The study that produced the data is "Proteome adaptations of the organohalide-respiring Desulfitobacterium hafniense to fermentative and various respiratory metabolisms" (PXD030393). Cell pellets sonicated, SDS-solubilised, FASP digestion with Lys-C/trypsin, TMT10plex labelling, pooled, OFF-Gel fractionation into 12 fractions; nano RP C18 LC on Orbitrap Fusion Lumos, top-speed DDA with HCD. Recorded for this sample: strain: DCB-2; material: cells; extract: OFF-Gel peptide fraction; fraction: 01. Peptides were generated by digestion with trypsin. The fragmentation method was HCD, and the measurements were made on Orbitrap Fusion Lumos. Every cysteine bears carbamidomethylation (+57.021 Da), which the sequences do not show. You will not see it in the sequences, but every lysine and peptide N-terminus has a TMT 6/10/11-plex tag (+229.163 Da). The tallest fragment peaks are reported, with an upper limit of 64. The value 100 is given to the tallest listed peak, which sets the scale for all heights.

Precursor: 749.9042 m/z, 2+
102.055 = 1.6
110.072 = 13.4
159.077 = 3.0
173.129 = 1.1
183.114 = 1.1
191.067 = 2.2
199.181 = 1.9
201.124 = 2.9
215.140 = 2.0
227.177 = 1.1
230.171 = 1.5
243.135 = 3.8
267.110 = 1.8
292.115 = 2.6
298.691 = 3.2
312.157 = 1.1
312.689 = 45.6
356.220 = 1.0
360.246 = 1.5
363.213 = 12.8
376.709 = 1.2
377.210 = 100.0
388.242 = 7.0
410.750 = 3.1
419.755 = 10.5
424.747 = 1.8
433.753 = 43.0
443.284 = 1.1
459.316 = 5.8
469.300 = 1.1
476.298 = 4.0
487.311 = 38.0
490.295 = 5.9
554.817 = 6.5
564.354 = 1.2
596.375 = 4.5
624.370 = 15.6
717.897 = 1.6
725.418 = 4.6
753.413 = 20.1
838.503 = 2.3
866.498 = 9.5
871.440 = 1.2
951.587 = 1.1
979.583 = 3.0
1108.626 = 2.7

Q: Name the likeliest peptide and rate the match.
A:
#1 GTVHELIEVTGD | firm, 99%

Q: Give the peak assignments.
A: 433.753 = b_6^2; 487.311 = b_3; 753.413 = b_5; 624.370 = b_4; 110.072 = Imm-H; 866.498 = b_6; 388.242 = b_2; 554.817 = b_8^2; 490.295 = b_7^2; 459.316 = a_3; 725.418 = a_5; 596.375 = a_4; 243.135 = EL internal; 979.583 = b_7; 159.077 = TG internal; 201.124 = TV internal; 1108.626 = b_8; 292.115 = y_3; 838.503 = a_6; 191.067 = y_2; 215.140 = EL-CO internal; 199.181 = LI-CO internal; 424.747 = b_6-H2O^2; 267.110 = HE internal; 102.055 = Imm-E; 230.171 = whole tag; 360.246 = a_2; 183.114 = TV-H2O internal; 227.177 = LI internal; 173.129 = TV-CO internal; 951.587 = a_7; 469.300 = b_3-H2O; 356.220 = ELI internal

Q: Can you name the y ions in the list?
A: y2 and y3.

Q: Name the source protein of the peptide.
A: Addiction module antitoxin, RelB/DinJ family (Dhaf_2606, B8FVC4), residues 78 to 89.

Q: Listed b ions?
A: b2, b3, b4, b5, b6, b7 and b8.

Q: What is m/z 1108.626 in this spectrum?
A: m/z 1108.626, ion b_8, the first 8 residues (GTVHELIE), charge 1+.